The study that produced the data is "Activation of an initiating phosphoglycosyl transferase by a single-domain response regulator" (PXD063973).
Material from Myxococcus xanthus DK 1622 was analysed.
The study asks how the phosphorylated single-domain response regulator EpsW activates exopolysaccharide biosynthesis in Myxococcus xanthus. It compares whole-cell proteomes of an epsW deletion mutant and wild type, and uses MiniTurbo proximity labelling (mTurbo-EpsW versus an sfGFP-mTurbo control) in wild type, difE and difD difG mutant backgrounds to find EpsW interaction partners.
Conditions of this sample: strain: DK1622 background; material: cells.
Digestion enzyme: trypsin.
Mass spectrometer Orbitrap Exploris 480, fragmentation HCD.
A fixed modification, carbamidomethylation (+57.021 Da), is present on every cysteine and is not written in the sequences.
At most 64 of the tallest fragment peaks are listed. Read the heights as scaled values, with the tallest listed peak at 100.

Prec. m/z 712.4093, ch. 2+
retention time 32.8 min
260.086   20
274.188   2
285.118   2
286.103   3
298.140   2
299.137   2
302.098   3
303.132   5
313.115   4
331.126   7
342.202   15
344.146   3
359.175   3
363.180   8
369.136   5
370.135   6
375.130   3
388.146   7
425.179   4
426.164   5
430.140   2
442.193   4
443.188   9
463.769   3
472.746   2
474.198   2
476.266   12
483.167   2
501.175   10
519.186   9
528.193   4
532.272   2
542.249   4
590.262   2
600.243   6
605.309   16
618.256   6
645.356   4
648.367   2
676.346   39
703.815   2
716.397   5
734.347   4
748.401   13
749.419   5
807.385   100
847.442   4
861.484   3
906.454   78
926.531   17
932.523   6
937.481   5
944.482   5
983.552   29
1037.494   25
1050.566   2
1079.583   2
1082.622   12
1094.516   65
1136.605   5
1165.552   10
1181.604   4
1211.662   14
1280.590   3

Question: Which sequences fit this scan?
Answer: VIEVGPLALEEVR, 99%

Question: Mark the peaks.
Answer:
274.188	y2
532.272	y4
645.356	y5
716.397	y6
926.531	y8
463.769	y8 2+
983.552	y9
1082.622	y10
1211.662	y11
342.202	b3
Probably mixed in: GSDAGMVMAELMGR, charge 2, m/z 712.82; its peaks: b3 260.086, b4 331.126, y3 363.180, b5 388.146, y4 476.266, b6 519.186, y5 605.309, b7 618.256, y6 676.346, y7 807.385, y8 906.454, y9 1037.494, y10 1094.516, y11 1165.552